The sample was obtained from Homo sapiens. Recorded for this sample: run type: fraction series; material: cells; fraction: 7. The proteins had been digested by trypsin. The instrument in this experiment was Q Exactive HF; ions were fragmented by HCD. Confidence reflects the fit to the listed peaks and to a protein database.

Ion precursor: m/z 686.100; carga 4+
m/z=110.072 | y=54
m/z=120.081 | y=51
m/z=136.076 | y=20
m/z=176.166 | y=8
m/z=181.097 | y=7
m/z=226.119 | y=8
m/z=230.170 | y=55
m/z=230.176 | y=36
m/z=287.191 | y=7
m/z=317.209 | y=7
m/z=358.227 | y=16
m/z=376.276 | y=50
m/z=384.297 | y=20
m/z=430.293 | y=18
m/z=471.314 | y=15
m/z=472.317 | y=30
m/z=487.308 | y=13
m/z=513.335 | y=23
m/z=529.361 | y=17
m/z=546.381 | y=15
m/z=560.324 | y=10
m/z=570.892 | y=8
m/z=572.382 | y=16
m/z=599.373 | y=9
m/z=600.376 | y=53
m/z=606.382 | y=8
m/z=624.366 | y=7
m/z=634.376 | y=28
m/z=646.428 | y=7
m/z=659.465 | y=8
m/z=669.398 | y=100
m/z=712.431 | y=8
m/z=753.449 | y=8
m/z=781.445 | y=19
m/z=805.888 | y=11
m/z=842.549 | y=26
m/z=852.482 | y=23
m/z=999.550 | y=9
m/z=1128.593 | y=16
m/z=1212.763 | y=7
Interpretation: [+229.1629]-GLSFFAFEHSEEYQQAQHK[+229.1629] [0.99]
Modified residues: a TMT 6/10/11-plex tag on the N-terminus and a TMT 6/10/11-plex tag on K19 | Elemental formula: C120[13C]8H183N29[15N]2O36 | Calculated monoisotopic mass: 2740.3651 Da | Protein match: Ribosome quality control complex subunit TCF25 (TCF25, Q9BQ70) | Residues: 244-262 | Taxon: Homo sapiens | Observed mass: 2740.371 Da
Peak labels: 110.072 imm(H); 120.081 imm(F); 136.076 imm(Y); 230.170 intact tag; 287.191 b1; 376.276 y1; 487.308 b3; 513.335 y2; 606.382 a4; 624.366 y3-NH3; 634.376 b4; 712.431 y4; 753.449 a5; 781.445 b5; 805.888 b12++; 852.482 b6; 999.550 b7; 1128.593 b8